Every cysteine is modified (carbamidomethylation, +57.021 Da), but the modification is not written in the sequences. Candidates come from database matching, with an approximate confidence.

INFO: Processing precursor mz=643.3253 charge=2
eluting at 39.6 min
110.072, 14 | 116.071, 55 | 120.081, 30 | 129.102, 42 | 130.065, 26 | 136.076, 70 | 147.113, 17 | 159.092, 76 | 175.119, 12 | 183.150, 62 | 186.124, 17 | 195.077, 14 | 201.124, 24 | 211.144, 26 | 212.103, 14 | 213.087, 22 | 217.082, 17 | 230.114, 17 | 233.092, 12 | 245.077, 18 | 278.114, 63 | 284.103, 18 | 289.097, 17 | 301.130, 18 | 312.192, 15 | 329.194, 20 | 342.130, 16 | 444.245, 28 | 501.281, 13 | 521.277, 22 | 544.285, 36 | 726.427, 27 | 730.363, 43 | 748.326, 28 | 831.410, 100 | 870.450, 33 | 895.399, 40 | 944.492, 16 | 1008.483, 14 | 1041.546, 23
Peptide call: CQKPLGSVWNP
P(correct): 0.70
Labelled peaks:
  116.071 y1
  159.092 immonium W
  212.103 y2-H2O
  213.087 y2-NH3
  230.114 y2
  289.097 b2
  870.450 b8

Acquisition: This sample is of Actinia fragacea origin. Conditions of this sample: extract: SDT buffer protein extract, trypsin digest. Proteins were cut into peptides with trypsin. Instrument used: Q Exactive HF. Fragmentation used: HCD.